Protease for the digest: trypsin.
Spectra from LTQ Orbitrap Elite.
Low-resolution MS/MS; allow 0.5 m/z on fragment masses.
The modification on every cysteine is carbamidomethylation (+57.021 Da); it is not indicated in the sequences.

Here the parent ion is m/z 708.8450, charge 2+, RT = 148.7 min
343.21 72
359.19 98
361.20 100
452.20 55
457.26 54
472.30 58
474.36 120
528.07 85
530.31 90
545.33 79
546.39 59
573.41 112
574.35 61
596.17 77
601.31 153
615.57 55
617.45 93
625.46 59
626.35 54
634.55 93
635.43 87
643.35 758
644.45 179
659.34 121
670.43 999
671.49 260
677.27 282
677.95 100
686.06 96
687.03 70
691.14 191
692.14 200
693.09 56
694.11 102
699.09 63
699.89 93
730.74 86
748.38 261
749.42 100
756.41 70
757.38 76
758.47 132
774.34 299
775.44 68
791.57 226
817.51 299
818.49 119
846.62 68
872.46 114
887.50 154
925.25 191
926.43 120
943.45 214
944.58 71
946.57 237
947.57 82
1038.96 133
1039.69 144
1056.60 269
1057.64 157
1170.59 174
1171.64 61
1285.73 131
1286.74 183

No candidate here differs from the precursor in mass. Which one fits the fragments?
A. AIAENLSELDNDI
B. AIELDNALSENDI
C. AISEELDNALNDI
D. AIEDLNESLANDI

Candidate C: AISEELDNALNDI. The b and y ions that match come to 5 for A, 4 for B, 14 for C and 6 for D.

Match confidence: 99%
Annotated peaks: 343.21 (y3-H2O) | 361.20 (y3) | 457.26 (y4-NH3) | 474.36 (y4) | 530.31 (b5) | 545.33 (y5) | 625.46 (b6-H2O) | 643.35 (b6) | 644.45 (b6+i) | 659.34 (y6) | 699.89 (precursor-H2O²⁺) | 756.41 (y7-H2O) | 757.38 (y7-NH3) | 758.47 (b7) | 774.34 (y7) | 775.44 (y7+i) | 872.46 (b8) | 887.50 (y8) | 943.45 (b9) | 944.58 (b9+i) | 1056.60 (b10) | 1057.64 (b10+i) | 1170.59 (b11) | 1171.64 (b11+i) | 1285.73 (b12)